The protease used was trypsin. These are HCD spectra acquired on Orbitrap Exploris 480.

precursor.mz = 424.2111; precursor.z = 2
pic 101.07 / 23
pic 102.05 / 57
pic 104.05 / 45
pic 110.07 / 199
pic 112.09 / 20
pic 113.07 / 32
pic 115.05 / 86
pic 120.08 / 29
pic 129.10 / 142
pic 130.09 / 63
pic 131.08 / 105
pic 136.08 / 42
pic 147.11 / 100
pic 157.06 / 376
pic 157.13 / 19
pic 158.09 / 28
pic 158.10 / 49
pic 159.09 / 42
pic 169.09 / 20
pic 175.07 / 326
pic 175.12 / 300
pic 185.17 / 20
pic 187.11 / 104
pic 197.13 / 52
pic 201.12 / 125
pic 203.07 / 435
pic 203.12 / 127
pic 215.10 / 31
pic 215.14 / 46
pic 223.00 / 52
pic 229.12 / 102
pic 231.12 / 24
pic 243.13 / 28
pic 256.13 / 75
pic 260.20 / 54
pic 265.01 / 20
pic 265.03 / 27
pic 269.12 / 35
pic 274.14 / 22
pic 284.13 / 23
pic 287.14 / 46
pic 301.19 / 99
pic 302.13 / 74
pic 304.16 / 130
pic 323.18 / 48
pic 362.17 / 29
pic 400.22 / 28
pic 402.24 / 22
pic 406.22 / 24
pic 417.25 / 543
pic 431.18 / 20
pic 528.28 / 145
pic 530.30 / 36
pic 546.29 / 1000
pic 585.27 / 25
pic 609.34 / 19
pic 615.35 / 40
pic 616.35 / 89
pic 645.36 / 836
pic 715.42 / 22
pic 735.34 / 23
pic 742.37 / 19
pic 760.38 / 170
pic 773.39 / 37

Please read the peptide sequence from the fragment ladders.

Neutral mass 846.408 Da (precursor m/z 424.2111, 2+).

y ladder from the C-terminus, baseline water + proton = 19.018:
y1 175.12: +156.10 = R
y2 304.16: +129.04 = E
y3 417.25: +113.09 = L/I
y4 546.29: +129.04 = E
y5 645.36: +99.07 = V
y6 760.38: +115.02 = D
MH+ exceeds the last y ion by 87.03, corresponding to S

From a start of one proton (1.007), the b ions read from the N-terminal end:
b2 203.07: +202.06 = possibly A + M, or D + S (order not shown)
b3 302.13: +99.06 = V
b4 431.18: +129.05 = E
The whole peptide (MH+ - H2O) lies 398.22 above the last b ion, matching an unassigned stretch

The peptide that matches is SDVELER, with a calculated mass of 846.408 Da. Telling L from I takes more than these masses.

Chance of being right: 0.99
Annotation: 102.05: immonium E, 112.09: immonium R-NH3, 158.09: y1-NH3, 175.07: a2, 175.12: y1, 187.11: internal DV-CO, 201.12: internal VE-CO, 203.07: b2, 215.10: internal DV, 215.14: internal EL-CO, 229.12: internal VE, 243.13: internal EL, 274.14: a3, 284.13: b3-H2O, 287.14: y2-NH3, 302.13: b3, 304.16: y2, 323.18: y5^2, 400.22: y3-NH3, 417.25: y3, 431.18: b4, 528.28: y4-H2O, 546.29: y4, 645.36: y5, 742.37: y6-H2O, 760.38: y6